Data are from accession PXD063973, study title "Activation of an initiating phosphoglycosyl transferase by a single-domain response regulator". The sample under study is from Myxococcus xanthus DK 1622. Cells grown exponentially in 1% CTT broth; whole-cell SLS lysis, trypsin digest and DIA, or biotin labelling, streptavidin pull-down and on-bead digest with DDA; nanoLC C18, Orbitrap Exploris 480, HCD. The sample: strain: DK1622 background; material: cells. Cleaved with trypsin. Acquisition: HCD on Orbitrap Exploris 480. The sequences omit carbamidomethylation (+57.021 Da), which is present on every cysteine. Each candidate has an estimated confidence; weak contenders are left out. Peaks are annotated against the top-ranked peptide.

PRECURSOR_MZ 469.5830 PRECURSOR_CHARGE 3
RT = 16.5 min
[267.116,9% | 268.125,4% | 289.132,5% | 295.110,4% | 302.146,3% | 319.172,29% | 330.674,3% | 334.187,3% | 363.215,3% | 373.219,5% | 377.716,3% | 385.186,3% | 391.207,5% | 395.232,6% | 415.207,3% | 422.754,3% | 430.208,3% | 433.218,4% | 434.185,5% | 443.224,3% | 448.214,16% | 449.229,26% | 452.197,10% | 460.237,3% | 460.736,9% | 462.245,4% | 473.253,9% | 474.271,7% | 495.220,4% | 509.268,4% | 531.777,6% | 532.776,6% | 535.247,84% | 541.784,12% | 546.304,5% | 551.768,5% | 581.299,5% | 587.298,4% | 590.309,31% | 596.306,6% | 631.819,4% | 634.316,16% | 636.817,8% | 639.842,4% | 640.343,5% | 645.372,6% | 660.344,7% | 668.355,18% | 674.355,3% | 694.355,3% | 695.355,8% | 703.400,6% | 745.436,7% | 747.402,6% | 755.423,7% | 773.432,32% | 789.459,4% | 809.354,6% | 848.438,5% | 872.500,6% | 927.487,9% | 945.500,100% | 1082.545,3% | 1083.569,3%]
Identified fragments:
319.172,y3+
448.214,y4+
535.247,y5+
268.125,y5++
634.316,y6+
747.402,y7+
945.500,y9+
473.253,y9++
541.784,y10++
590.309,y11++
639.842,y12++
668.355,y13++
462.245,b5+
660.344,b7+
330.674,b7++
773.432,b8+
872.500,b9+
302.146,y3-NH3+
430.208,y4-H2O+
927.487,y9-H2O+
532.776,y10-H2O++
581.299,y11-H2O++
755.423,b8-H2O+
745.436,a8+
334.187,internal VPH
391.207,internal GVPH
433.218,internal PHPT
546.304,internal PHPTL
645.372,internal PHPTLV
640.343,y12++ iso1
Assignment: AGVPHPTLVSESGR (99%)
PTMs: none | Molecular formula: C60H99N19O20 | Mass error: -3.0 ppm | Explained intensity: 70% | Bonds covered: 10 of 13 | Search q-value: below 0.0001 | Stretches of unproven order: P6-T7, S12-R14